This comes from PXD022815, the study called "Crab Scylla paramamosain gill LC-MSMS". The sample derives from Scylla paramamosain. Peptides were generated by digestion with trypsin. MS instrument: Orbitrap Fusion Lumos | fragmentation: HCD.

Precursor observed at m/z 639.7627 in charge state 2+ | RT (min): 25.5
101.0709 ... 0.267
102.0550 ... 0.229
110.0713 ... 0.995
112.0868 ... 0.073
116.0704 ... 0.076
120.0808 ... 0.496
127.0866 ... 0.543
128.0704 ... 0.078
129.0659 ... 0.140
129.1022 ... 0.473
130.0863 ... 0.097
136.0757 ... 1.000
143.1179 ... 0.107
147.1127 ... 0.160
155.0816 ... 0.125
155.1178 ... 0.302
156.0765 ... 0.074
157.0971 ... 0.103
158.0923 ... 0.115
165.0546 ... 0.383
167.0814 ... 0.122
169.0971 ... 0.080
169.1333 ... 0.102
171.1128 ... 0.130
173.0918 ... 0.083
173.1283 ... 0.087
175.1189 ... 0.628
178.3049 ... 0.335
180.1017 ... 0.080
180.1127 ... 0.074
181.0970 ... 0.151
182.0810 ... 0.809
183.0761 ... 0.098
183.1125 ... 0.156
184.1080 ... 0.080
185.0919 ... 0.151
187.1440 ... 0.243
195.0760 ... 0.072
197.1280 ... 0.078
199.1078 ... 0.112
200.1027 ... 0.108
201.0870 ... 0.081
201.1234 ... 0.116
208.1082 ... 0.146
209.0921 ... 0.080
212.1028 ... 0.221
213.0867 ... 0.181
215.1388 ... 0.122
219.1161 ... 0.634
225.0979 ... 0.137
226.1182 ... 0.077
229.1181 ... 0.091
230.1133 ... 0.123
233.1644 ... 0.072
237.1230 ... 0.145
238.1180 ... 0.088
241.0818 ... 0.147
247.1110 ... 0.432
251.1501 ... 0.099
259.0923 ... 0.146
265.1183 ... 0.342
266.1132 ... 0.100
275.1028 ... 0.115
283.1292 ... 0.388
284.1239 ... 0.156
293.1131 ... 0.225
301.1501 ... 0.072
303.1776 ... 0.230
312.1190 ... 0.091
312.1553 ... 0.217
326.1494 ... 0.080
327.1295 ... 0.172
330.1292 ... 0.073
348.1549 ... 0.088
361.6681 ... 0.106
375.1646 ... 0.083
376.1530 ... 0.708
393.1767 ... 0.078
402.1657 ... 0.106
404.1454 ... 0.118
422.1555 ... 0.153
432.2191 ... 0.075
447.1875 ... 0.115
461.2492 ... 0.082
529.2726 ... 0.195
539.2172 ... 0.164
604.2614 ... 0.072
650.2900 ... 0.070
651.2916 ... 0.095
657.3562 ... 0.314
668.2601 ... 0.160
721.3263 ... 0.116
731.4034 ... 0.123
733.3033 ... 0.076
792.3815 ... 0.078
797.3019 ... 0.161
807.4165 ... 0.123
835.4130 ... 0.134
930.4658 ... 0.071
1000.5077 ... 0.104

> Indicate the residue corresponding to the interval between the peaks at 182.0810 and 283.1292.
A difference of 101.0482 is observed; it matches threonine (T), residue mass 101.0477.

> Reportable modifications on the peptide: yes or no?
Yes, record oxidation on M1.

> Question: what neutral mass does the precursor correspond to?
Take the m/z, subtract 1.00728, multiply what remains by 2, and you get 1277.511 Da.

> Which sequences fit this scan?
M[+15.9949]VEYEEAQTY, secure

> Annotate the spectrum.
m/z 101.0709: imm. Q
m/z 102.0550: imm. E
m/z 136.0757: imm. Y
m/z 182.0810: y1
m/z 183.1125: b2-64
m/z 219.1161: a2
m/z 247.1110: b2
m/z 265.1183: y2-18
m/z 283.1292: y2
m/z 301.1501: internal-AQT
m/z 312.1190: internal-EEA-18
m/z 312.1553: b3-64
m/z 330.1292: internal-EEA
m/z 348.1549: a3
m/z 376.1530: b3
m/z 393.1767: y3-18
m/z 404.1454: internal-EYE-18
m/z 422.1555: internal-EYE
m/z 539.2172: b4
m/z 604.2614: b5-64
m/z 668.2601: b5
m/z 733.3033: b6-64
m/z 797.3019: b6

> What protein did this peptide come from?
small monomeric GTPase (O3P69_009528, A0AAW0STW1), residues 142 to 151.

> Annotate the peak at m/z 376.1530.
m/z 376.1530, ion b3, the first 3 residues (MVE), charge 1+.